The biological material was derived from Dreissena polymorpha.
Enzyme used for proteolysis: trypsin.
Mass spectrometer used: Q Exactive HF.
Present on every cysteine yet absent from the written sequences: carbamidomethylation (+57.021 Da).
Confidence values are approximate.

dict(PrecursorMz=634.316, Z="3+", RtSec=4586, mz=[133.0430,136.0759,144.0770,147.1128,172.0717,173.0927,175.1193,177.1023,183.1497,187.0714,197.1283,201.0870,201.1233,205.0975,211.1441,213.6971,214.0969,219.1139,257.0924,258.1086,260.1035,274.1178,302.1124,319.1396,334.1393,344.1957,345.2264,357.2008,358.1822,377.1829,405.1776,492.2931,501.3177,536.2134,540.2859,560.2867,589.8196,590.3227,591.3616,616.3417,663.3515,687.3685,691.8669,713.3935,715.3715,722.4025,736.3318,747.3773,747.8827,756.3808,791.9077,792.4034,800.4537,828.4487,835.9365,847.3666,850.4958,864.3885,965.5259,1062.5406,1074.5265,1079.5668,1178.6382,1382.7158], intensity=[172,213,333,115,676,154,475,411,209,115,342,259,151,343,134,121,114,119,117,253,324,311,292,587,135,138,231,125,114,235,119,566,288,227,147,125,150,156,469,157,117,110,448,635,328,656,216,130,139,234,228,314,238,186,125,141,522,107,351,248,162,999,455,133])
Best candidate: NGFAEGFVNDKMVFGLR
ID confidence: very strong, 99%
Other candidates: n/a
Molecular formula: C86H129N23O24S
Bond coverage: 14 of 16
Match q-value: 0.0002
Peak labels:
y1: 175.1193
y3: 345.2264
y4: 492.2931
y5: 591.3616
y6: 722.4025
y7: 850.4958
y8: 965.5259
y9: 1079.5668
y9^2+: 540.2859
y10: 1178.6382
y10^2+: 589.8196
y11^2+: 663.3515
y12: 1382.7158
y12^2+: 691.8669
y13^2+: 756.3808
y14^2+: 791.9077
b2: 172.0717
b3: 319.1396
y9-NH3: 1062.5406
y13-H2O^2+: 747.3773
y13-NH3^2+: 747.8827
b3-NH3: 302.1124
a2: 144.0770
int. AE-CO: 173.0927
int. GF-CO: 177.1023
int. EG: 187.0714
int. AE: 201.0870
int. GF: 205.0975
int. FA: 219.1139
int. AEG: 258.1086
int. EGF: 334.1393
int. GFAE: 405.1776
y10^2+ M+1: 590.3227
y14^2+ M+1: 792.4034